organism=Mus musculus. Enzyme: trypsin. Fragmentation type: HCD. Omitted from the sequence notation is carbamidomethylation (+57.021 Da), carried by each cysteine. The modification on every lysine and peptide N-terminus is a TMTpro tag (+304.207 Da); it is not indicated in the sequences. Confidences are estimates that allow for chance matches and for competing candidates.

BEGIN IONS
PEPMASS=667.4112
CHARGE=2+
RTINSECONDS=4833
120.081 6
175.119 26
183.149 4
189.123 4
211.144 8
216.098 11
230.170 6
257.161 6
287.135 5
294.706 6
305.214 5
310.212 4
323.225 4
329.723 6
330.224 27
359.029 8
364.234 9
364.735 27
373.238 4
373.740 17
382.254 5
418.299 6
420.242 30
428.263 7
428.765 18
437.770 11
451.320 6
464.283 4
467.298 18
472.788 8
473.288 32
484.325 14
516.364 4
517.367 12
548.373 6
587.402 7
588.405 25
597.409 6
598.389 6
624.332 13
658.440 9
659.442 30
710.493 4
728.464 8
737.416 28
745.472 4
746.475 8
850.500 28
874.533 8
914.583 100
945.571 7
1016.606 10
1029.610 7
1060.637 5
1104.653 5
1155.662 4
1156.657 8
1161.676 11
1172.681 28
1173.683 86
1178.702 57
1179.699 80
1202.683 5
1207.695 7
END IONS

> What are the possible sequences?
N[Deamidated]GFLLPLVR, 0.99

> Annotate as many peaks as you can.
y(8) 914.583; b(1) 420.242; b(5) 850.500; b(4) 737.416; y(1) 175.119; y(4)-NH3 467.298; y(4) 484.325; b(3) 624.332; y(5) 597.409; y(2)-NH3 257.161; Imm-F 120.081; b(7) 1060.637; whole tag 305.214; y(6) 710.493; int PLV 310.212

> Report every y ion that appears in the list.
y1, y4, y5, y6 and y8.

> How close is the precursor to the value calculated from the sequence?
Error in ppm: -0.9 (calculated m/z 667.4118).